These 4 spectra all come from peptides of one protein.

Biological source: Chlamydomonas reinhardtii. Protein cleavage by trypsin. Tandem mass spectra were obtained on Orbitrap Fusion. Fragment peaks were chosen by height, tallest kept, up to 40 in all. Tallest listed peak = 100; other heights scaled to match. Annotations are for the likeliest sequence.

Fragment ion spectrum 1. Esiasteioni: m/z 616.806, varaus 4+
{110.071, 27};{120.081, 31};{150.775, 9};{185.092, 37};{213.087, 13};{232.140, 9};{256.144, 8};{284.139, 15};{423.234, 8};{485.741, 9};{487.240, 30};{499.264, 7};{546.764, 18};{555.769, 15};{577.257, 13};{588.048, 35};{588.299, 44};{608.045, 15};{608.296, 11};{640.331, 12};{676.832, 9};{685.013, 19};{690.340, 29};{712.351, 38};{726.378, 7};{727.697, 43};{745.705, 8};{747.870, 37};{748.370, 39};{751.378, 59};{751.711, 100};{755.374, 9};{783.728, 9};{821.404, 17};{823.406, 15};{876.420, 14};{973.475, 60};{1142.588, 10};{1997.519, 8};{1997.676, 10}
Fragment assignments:
m/z 110.071: imm H
m/z 120.081: imm F
m/z 185.092: a2
m/z 213.087: b2
m/z 232.140: y2
m/z 256.144: internal PW-CO
m/z 284.139: internal PW
m/z 485.741: b9²⁺
m/z 487.240: y8²⁺
m/z 546.764: y9-H2O²⁺
m/z 555.769: y9²⁺
m/z 577.257: y5
m/z 588.048: y21⁴⁺
m/z 588.299: y21⁴⁺ M+1
m/z 676.832: y11²⁺
m/z 685.013: y18³⁺
m/z 690.340: y6
m/z 712.351: y12²⁺
m/z 727.697: y19³⁺
m/z 747.870: y13²⁺
m/z 748.370: y13²⁺ M+1
m/z 751.378: y20³⁺
m/z 751.711: y20³⁺ M+1
m/z 783.728: y21³⁺
m/z 821.404: y14²⁺
m/z 823.406: b8
m/z 876.420: y7
m/z 973.475: y8
Best match: DPAQRPSAFAALEHPWLSEEGR, 99%

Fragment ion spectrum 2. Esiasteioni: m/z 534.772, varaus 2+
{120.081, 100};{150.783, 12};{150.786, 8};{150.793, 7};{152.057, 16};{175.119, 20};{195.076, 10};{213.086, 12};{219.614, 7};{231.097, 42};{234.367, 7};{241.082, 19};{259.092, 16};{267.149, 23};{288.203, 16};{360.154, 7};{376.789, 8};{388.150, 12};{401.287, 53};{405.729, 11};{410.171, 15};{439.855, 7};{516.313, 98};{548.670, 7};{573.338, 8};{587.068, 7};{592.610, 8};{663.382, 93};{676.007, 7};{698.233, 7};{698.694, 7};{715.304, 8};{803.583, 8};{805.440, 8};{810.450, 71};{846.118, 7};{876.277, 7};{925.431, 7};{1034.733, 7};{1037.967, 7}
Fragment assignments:
m/z 120.081: imm F
m/z 175.119: y1
m/z 231.097: a2
m/z 241.082: b2-H2O
m/z 259.092: b2
m/z 288.203: y2
m/z 388.150: b3-H2O
m/z 401.287: y3
m/z 405.729: y6²⁺
m/z 410.171: internal FFD
m/z 516.313: y4
m/z 663.382: y5
m/z 810.450: y6
Best match: EEFFDLLR, 99%

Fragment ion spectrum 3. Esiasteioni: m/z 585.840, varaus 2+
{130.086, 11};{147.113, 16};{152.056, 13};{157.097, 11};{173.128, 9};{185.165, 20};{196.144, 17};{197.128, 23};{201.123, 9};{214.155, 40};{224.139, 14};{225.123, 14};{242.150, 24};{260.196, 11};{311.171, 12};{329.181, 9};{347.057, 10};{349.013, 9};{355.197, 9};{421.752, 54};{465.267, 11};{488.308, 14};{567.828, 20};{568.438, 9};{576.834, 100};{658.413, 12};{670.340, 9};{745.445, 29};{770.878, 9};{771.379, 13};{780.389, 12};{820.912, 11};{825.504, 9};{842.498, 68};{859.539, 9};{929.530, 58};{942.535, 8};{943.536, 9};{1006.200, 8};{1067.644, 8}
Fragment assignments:
m/z 130.086: y1-NH3
m/z 147.113: y1
m/z 173.128: internal LS-CO
m/z 201.123: internal LS
m/z 214.155: a2
m/z 224.139: b2-H2O
m/z 225.123: b2-NH3
m/z 242.150: b2
m/z 260.196: y2
m/z 311.171: b3-H2O
m/z 329.181: b3
m/z 355.197: internal PSAV
m/z 421.752: y8²⁺
m/z 465.267: y9²⁺
m/z 488.308: y4
m/z 576.834: precursor-H2O²⁺
m/z 658.413: y6
m/z 745.445: y7
m/z 780.389: b8-H2O
m/z 842.498: y8
m/z 929.530: y9
Best match: QLSPSAVDLLK, 99%

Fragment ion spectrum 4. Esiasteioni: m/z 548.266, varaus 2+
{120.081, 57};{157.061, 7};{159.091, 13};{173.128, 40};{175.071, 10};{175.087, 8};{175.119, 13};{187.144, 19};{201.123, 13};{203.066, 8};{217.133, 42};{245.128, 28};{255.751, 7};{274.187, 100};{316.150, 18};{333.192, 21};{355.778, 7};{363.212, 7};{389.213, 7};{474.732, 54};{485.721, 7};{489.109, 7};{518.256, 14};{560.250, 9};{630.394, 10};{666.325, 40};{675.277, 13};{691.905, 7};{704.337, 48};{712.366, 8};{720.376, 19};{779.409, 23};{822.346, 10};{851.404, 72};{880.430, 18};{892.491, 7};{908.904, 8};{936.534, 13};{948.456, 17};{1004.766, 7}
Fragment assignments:
m/z 120.081: imm F
m/z 159.091: imm W
m/z 175.119: y1
m/z 217.133: a2
m/z 245.128: b2
m/z 274.187: y2
m/z 389.213: y3
m/z 474.732: y7²⁺
m/z 518.256: y4
m/z 560.250: internal PFWE
m/z 675.277: internal PFWED
m/z 704.337: y5
m/z 822.346: b6
m/z 851.404: y6
m/z 948.456: y7
Best match: FPFWEDVR, 99%

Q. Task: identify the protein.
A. Uncharacterized protein (CHLRE_08g382800v5, A0A2K3DI58).

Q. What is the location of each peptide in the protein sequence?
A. FPFWEDVR (333-340), QLSPSAVDLLK (365-375), DPAQRPSAFAALEHPWLSEEGR (381-402), EEFFDLLR (631-638).

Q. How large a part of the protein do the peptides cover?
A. 49 of 686 residues, which is 7%.